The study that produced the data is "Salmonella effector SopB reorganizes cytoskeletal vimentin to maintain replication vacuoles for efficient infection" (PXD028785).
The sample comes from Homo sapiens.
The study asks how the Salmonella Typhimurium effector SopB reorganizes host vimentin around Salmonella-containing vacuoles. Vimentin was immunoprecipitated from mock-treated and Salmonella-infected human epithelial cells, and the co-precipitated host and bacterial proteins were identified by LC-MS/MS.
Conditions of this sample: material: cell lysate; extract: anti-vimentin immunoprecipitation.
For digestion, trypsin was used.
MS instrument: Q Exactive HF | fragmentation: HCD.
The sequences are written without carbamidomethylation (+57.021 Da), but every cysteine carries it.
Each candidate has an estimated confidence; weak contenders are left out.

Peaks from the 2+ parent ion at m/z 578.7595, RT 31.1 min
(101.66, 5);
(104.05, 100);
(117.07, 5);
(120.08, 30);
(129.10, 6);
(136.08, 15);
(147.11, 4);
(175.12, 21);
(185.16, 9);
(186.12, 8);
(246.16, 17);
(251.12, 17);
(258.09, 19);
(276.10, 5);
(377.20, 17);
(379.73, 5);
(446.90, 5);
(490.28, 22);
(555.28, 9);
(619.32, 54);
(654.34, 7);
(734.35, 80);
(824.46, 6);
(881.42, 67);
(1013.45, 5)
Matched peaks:
- 175.12: y1
- 246.16: y2
- 377.20: y3
- 490.28: y4
- 619.32: y5
- 734.35: y6
- 881.42: y7
- 276.10: b3
- 258.09: b3-H2O
- 117.07: a2
- 104.05: immonium M
- 120.08: immonium F
Potential peptides:
  GSMFDELMAR, very strong
Modified residues: none
Elemental formula: C48H77N13O16S2
Precursor mass error: -0.7 ppm
Intensity explained: 81%
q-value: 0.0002
Protein: Nesprin-2 (SYNE2, Q8WXH0)
Observed mass: 1155.504 Da
Stretches of unproven order: G1-M3